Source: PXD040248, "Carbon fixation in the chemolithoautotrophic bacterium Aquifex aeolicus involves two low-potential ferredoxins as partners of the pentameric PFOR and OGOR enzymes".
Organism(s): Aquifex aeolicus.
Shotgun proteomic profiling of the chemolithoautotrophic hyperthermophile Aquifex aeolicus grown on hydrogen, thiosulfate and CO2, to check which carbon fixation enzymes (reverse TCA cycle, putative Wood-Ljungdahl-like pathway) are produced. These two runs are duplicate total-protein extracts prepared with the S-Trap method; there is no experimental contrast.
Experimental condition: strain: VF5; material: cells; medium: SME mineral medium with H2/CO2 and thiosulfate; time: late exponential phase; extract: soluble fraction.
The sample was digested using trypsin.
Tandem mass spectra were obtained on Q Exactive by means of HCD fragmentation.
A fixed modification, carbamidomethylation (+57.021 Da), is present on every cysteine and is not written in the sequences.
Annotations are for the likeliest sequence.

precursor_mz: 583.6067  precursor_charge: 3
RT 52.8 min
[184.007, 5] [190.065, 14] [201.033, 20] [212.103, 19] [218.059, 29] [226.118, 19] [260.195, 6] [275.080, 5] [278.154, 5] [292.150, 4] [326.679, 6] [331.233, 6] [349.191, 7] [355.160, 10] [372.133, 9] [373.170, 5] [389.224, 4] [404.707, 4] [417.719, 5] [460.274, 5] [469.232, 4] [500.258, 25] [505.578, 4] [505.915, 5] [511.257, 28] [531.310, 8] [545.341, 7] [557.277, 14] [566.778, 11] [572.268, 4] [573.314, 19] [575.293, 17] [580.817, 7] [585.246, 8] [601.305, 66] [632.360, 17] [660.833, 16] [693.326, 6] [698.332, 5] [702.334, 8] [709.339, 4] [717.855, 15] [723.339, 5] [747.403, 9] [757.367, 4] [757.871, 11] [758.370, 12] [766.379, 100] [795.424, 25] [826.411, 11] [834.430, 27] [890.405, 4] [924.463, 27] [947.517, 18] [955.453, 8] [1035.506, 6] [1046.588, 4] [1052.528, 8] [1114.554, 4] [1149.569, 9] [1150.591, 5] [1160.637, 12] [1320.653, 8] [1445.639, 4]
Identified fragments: y4 = 545.341 | y6 = 747.403 | y7 = 834.430 | y7(2+) = 417.719 | y8 = 947.517 | y9 = 1046.588 | y11 = 1160.637 | y11(2+) = 580.817 | y12 = 1320.653 | y12(2+) = 660.833 | y13(2+) = 717.855 | y14(2+) = 766.379 | y14(3+) = 511.257 | b2 = 218.059 | y13-17(2+) = 709.339 | y14-18(2+) = 757.367 | y14-17(2+) = 757.871 | a2 = 190.065 | internal CGG = 275.080 | internal CPN = 372.133 | internal PNCGGV = 585.246 | y14-17(2+) iso1 = 758.370
Proposed peptide: GCPNCGGVISSDRLEK
P(correct): 0.99
Modified residues: only the fixed ones; Chemical formula: C69H117N23O26S2; Intensity explained: 44%; Cleavages seen: 9 of 15; Protein: Reverse gyrase 2 (rgy2, O67226); Location: 9-24; Stretches of unproven order: G1-C2, S11-D12, R13-K16
Apparently also in the isolation window: RQSQTPQEYTAEAIK, charge 3, m/z 583.96; its peaks: y2 = 260.195 | y3 = 331.233 | y4 = 460.274 | b4 = 500.258 | y5 = 531.310 | b5 = 601.305 | y6 = 632.360 | y7 = 795.424 | y8 = 924.463 | b8 = 955.453 | y9 = 1052.528